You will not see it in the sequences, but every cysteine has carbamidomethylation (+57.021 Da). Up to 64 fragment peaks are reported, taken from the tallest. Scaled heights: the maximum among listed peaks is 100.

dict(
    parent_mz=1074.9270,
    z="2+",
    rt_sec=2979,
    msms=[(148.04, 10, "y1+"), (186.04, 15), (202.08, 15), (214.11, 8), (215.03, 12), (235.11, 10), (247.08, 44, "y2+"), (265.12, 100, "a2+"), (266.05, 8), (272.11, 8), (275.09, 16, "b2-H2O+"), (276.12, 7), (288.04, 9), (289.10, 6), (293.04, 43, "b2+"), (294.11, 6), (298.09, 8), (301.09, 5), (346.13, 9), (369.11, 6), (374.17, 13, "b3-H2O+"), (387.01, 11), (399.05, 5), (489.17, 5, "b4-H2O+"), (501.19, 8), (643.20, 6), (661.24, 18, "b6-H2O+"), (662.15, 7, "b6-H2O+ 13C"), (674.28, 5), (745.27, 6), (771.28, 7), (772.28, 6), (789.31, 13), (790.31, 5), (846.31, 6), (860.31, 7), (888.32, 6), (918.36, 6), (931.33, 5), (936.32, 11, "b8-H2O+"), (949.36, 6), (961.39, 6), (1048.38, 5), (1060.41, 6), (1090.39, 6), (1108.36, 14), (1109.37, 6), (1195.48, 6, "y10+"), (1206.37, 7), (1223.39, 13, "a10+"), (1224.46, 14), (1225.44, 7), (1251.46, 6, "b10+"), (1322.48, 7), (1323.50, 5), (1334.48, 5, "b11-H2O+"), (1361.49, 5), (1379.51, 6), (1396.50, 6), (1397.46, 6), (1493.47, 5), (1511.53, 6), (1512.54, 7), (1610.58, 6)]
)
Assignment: EYVDGDFQCHTFDSSNVE [90%]
Chemical formula: C91H125N23O36S
Intensity explained: 44%
Cleavages seen: 5 of 17
Termini: one end was not made by the enzyme

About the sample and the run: The digest was prepared with trypsin. The fragments were produced by HCD. Expect fragment mass errors of up to 0.5 m/z.